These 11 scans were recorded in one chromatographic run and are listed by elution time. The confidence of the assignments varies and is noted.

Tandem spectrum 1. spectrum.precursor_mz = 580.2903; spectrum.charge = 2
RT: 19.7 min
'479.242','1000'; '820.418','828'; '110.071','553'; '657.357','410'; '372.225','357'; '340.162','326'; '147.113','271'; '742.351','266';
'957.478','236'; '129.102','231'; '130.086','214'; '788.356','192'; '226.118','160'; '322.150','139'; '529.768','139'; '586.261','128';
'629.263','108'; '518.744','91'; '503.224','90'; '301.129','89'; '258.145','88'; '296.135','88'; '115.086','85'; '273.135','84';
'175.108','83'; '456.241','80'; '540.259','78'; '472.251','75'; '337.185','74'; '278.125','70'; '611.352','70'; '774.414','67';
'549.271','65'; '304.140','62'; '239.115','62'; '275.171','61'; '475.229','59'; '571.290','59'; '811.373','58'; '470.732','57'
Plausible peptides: {"TTHYGS(+27.99)LPQK": 0.80}
Fragment ions:
* 479.242 = y8^2
* 820.418 = y7
* 110.071 = imm(H)
* 657.357 = y6
* 372.225 = y3
* 340.162 = b3
* 147.113 = y1
* 957.478 = y8
* 129.102 = y1-18
* 130.086 = y1-17
* 788.356 = b7
* 226.118 = int. PQ
* 322.150 = b3-18
* 529.768 = y9^2
* 503.224 = b4
* 301.129 = int. HY
* 258.145 = y2-17
* 273.135 = int. HY-28
* 175.108 = a2
* 239.115 = int. TH
* 275.171 = y2
* 475.229 = a4
* 571.290 = precursor-18^2
* 470.732 = y8-17^2

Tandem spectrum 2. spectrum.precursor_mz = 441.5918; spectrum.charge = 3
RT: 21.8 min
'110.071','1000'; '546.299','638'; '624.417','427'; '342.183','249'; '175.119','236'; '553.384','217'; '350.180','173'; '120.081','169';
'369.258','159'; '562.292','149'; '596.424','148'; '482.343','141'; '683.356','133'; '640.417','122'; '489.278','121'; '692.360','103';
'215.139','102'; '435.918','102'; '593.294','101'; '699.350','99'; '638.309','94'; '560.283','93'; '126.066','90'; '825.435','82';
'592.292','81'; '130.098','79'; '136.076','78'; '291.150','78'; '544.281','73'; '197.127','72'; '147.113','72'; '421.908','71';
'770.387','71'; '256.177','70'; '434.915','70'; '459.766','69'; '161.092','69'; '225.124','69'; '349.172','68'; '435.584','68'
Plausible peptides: {"RVLIAAH(+15.99)GNSLR": 0.70}
Fragment ions:
* 110.071 = imm(H)
* 546.299 = y5
* 624.417 = b6
* 175.119 = y1
* 553.384 = b5
* 350.180 = y6^2
* 120.081 = b2-17^2
* 369.258 = b3
* 596.424 = a6
* 482.343 = b4
* 489.278 = y4
* 435.918 = precursor-17^3
* 699.350 = y6
* 770.387 = y7
* 256.177 = b2
* 435.584 = precursor-18^3

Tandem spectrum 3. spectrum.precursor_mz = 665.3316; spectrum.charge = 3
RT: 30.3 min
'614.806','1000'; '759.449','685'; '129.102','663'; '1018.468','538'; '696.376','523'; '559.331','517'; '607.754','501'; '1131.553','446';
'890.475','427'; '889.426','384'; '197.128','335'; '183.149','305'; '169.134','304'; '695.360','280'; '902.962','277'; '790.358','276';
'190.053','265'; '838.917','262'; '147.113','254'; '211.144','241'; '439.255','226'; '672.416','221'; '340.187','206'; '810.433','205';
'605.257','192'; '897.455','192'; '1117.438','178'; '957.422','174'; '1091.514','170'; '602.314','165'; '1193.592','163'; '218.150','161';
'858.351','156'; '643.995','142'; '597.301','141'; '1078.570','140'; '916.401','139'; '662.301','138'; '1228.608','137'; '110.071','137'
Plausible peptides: {"(+43.01)-M(+15.99)KGETPVNSTMSIGQARK": 0.30}
Fragment ions:
* 759.449 = y7
* 129.102 = y1-18
* 559.331 = y5
* 890.475 = y8
* 147.113 = y1
* 672.416 = y6
* 643.995 = precursor-64^3
* 1078.570 = y10

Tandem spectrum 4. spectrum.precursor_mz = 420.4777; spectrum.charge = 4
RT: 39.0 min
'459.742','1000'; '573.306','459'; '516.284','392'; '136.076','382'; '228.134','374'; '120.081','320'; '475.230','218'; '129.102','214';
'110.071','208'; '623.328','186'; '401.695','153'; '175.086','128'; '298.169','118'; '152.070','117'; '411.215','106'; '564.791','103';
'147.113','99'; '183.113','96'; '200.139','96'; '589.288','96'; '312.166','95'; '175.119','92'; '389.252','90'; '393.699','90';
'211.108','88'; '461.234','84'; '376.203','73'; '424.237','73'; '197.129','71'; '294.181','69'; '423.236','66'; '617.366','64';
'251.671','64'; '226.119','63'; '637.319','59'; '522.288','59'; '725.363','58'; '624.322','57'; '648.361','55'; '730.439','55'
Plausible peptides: no confident match

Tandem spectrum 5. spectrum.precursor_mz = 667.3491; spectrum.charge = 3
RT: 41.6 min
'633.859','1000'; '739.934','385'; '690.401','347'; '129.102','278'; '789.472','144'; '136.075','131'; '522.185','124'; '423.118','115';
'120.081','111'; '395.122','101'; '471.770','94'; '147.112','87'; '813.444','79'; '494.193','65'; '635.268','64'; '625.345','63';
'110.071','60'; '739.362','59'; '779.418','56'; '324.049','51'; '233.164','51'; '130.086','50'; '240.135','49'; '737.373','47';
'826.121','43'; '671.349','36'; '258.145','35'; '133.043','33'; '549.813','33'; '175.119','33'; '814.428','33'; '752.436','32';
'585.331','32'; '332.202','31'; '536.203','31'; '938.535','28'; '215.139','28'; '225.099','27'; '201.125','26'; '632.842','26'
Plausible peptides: {"GC(+47.98)DVVVIPAGVPRKPGMTR": 0.85}
Fragment ions:
* 633.859 = y12^2
* 739.934 = y14^2
* 690.401 = y13^2
* 789.472 = y15^2
* 522.185 = b5
* 423.118 = b4
* 395.122 = a4
* 471.770 = y8^2
* 494.193 = a5
* 625.345 = y12-17^2
* 324.049 = b3
* 549.813 = y10^2
* 175.119 = y1
* 585.331 = y11^2

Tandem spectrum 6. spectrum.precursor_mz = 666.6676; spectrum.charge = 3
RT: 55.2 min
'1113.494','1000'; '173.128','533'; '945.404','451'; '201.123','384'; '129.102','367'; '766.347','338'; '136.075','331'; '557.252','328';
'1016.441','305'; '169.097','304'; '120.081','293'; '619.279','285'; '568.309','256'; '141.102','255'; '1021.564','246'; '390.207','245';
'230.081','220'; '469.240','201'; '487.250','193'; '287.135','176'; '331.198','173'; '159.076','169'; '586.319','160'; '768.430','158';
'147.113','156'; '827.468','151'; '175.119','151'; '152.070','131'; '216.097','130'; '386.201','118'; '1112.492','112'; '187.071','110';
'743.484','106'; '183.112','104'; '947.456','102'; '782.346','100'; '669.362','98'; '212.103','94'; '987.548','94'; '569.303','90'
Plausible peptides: no reliable match

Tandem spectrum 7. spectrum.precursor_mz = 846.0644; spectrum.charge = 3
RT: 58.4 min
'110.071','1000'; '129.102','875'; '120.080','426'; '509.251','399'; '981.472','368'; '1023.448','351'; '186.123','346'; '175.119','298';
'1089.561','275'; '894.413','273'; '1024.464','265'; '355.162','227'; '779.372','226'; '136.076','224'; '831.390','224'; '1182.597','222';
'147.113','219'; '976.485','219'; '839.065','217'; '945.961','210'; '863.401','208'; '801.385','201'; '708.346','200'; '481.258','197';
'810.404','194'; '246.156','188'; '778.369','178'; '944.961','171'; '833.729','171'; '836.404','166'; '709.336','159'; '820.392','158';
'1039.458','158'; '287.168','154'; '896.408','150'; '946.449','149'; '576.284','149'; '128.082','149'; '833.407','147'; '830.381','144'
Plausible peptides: {"KKM(+15.99)AQ(+0.98)QMLDLEEQLEEEEAAR": 0.20, "KKMAQQ(+0.98)M(+15.99)LDLEEQLEEEEAAR": 0.20, "KKMAQ(+0.98)QM(+15.99)LDLEEQLEEEEAAR": 0.15}
Fragment ions (best match):
* 129.102 = b2^2
* 981.472 = b16^2
* 175.119 = y1
* 894.413 = y15-17^2
* 976.485 = b8
* 863.401 = b7
* 246.156 = y2
* 946.449 = y8

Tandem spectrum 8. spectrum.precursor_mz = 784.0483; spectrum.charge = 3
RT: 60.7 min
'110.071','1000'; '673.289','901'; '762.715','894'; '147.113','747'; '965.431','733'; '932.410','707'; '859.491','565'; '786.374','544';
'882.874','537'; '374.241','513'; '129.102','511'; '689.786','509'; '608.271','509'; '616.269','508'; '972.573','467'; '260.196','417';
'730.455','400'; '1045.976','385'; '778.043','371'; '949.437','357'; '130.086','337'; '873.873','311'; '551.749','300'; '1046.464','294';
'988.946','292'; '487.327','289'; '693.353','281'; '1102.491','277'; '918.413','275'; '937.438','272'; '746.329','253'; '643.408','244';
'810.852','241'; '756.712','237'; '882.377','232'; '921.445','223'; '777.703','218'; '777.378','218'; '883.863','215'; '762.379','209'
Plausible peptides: {"TREGNDLYH(+15.99)EM(+15.99)IESGVINLK": 0.65}
Fragment ions:
* 110.071 = imm(H)
* 673.289 = b6
* 762.715 = precursor-64^3
* 147.113 = y1
* 932.410 = b16^2
* 859.491 = y8
* 786.374 = b7
* 882.874 = b15^2
* 374.241 = y3
* 129.102 = y1-18
* 689.786 = b11^2
* 616.269 = b10^2
* 972.573 = y9
* 260.196 = y2
* 1045.976 = b18^2
* 778.043 = precursor-18^3
* 949.437 = b8
* 130.086 = y1-17
* 873.873 = b15-18^2
* 551.749 = b9^2
* 988.946 = b17^2
* 487.327 = y4
* 1102.491 = b9
* 746.329 = b12^2
* 643.408 = y6
* 810.852 = b13^2
* 921.445 = a8

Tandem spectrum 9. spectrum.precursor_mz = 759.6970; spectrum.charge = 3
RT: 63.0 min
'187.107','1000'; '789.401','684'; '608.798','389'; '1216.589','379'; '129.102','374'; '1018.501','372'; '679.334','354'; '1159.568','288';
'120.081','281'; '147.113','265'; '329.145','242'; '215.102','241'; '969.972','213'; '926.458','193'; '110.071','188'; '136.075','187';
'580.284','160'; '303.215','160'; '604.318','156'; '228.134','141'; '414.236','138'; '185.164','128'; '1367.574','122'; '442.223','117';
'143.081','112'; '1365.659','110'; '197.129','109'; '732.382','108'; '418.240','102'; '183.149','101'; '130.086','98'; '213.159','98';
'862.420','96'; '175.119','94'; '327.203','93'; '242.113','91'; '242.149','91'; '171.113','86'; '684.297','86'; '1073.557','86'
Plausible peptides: {"DVGGIVLANAC(+47.98)GPC(+57.02)IGQWDRK": 0.90}
Fragment ions:
* 187.107 = a2
* 789.401 = y6
* 608.798 = y10^2
* 1216.589 = y10
* 129.102 = y1-18
* 1159.568 = y9
* 147.113 = y1
* 329.145 = b4
* 215.102 = b2
* 580.284 = y9^2
* 303.215 = y2
* 604.318 = y4
* 228.134 = int. GGI
* 414.236 = a5
* 185.164 = int. IV-28
* 1367.574 = y11
* 442.223 = b5
* 732.382 = y5
* 418.240 = y3
* 130.086 = y1-17
* 213.159 = int. IV
* 327.203 = int. VGGI
* 171.113 = int. GI
* 684.297 = y11^2

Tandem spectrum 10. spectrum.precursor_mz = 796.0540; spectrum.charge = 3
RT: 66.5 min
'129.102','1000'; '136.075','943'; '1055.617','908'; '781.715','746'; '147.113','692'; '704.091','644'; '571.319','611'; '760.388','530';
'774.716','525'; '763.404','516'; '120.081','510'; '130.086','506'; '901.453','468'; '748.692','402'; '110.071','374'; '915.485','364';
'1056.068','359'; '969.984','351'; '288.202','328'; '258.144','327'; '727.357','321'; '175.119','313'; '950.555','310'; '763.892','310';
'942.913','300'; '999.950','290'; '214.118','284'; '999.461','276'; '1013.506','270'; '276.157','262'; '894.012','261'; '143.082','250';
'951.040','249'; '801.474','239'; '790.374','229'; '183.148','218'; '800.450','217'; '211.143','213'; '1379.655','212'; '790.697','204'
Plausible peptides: {"(+43.01)-VAM(+15.99)SHFEPSEYIRYDLLEK": 0.85}
Fragment ions:
* 129.102 = y1-18
* 136.075 = imm(Y)
* 147.113 = y1
* 774.716 = precursor-64^3
* 763.404 = y12^2
* 120.081 = imm(F)
* 130.086 = y1-17
* 901.453 = y14^2
* 748.692 = y18^3
* 110.071 = imm(H)
* 969.984 = y15^2
* 258.144 = y2-18
* 942.913 = b15^2
* 214.118 = b2
* 999.461 = b16^2
* 1013.506 = y16^2
* 276.157 = y2
* 143.082 = b1
* 790.374 = precursor-17^3

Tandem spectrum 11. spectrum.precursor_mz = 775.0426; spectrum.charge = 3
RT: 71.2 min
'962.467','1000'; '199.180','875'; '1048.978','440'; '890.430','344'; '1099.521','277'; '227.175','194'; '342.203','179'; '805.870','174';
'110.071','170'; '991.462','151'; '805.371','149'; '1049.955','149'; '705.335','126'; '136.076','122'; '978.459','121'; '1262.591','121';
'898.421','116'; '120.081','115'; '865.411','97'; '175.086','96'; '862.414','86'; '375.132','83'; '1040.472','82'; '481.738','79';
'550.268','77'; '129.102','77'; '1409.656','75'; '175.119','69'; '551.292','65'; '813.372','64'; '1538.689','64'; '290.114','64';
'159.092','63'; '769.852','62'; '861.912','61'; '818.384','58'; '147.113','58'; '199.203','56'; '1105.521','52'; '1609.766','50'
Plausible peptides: {"LIDW(+15.99)GLAEFYHPGQEYNVR": 0.75}
Fragment ions:
* 962.467 = y8
* 199.180 = a2
* 1048.978 = y17^2
* 890.430 = y15^2
* 1099.521 = y9
* 227.175 = b2
* 342.203 = b3
* 805.870 = y13^2 M+1
* 110.071 = imm(H)
* 991.462 = y16^2
* 805.371 = y13^2
* 705.335 = y11^2
* 136.076 = imm(Y)
* 1262.591 = y10
* 120.081 = imm(F)
* 865.411 = y7
* 862.414 = y14^2 M+1
* 375.132 = int. DW(+15.99)G
* 1040.472 = y17-17^2
* 481.738 = y8^2
* 550.268 = y9^2
* 1409.656 = y11
* 175.119 = y1
* 551.292 = y4
* 1538.689 = y12
* 159.092 = imm(W)
* 769.852 = y12^2
* 861.912 = y14^2
* 1105.521 = y18^2

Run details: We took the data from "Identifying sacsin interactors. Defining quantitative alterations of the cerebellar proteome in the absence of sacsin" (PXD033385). The study covers Homo sapiens and Mus musculus. Digestion was done with trypsin. Acquired with HCD fragmentation.